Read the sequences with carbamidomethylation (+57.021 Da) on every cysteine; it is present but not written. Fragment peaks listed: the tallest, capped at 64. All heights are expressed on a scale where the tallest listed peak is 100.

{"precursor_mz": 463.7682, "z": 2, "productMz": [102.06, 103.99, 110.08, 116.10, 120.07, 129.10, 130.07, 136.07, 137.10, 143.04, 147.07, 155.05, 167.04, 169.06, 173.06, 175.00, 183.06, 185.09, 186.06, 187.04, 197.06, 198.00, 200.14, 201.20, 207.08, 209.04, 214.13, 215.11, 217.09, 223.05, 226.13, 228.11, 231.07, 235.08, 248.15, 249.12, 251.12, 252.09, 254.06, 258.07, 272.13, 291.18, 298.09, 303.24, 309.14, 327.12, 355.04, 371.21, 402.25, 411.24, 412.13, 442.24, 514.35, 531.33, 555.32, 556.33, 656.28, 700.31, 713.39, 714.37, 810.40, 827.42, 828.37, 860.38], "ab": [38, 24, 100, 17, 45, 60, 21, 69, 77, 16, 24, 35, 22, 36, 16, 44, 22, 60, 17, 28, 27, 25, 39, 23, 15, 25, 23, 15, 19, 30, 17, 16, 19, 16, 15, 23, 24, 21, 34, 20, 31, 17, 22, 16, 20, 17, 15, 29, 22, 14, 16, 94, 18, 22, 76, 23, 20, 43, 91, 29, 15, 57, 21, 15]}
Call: VNGTLAVSR(+10)
Match probability: 0.99
Chemical formula: C32[13C]6H69N9[15N]4O13; Error: -0.2 ppm; Matched intensity: 31%; Neutral mass: 925.522 Da; Order not fixed by the main ion series: none
Assignments: y1 (185.09), y2 (272.13), y3 (371.21), y4 (442.24), y5 (555.32), y6 (656.28), y7 (713.39), y8 (827.42), b2 (214.13), y8-NH3 (810.40), b2-NH3 (197.06), b3-NH3 (254.06), y7 13C (714.37), y8 13C (828.37)

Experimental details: Taxonomy: Homo sapiens. Mass spectrometer used: Orbitrap Fusion. Low-resolution MS/MS; allow 0.5 m/z on fragment masses.